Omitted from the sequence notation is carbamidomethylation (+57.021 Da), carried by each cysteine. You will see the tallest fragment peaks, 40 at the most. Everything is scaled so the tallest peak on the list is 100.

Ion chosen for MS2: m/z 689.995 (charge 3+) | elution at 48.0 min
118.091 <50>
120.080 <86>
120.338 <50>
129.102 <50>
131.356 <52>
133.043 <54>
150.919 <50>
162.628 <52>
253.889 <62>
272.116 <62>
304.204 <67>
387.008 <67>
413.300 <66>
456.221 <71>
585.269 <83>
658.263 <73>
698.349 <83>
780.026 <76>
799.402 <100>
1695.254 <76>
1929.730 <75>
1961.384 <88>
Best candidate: VWHLGASCPNFTLEGHDK (toss-up)
Observed mass: 2066.963 Da
Peak assignments: Imm-F (120.080) | y1-H2O (129.102) | Imm-C(cam) (133.043) | y4 (456.221) | y5 (585.269) | y6 (698.349) | y7 (799.402)

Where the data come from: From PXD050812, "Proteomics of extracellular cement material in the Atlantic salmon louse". The sample was sourced from Lepeophtheirus salmonis. Experimental condition: material: cement (egg string material); time: adult female; extract: SDS-PAGE gel band at 100 kDa. Digestion: trypsin. Acquisition: HCD on Orbitrap Eclipse.